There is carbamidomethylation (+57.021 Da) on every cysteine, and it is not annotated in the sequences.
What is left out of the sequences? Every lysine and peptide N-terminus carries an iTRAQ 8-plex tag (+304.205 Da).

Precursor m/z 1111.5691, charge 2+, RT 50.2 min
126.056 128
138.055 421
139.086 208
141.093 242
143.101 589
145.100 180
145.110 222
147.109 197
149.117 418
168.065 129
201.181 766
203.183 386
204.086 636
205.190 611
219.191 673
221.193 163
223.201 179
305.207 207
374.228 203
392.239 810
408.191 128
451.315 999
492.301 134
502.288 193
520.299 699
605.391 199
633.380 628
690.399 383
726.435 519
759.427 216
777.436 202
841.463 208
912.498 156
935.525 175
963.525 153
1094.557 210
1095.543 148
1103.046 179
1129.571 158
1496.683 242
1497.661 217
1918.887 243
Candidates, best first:
#1 SQLGSWMSEADFQK 99%
Monoisotopic mass: 2221.1299 Da
Precursor error: -2.8 ppm
Intensity explained: 46%
Bond coverage: 11 of 13
Interpreted peaks: 451.315 y1 | 726.435 y3 | 841.463 y4 | 912.498 y5 | 392.239 b1 | 520.299 b2 | 633.380 b3 | 690.399 b4 | 777.436 b5 | 963.525 b6 | 1094.557 b7 | 1496.683 b11 | 502.288 b2-H2O | 759.427 b5-H2O | 492.301 a2 | 605.391 a3 | 1103.046 prec-NH3++ | 305.207 intact tag

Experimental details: Digested with trypsin. The mass spectrometer was Q Exactive.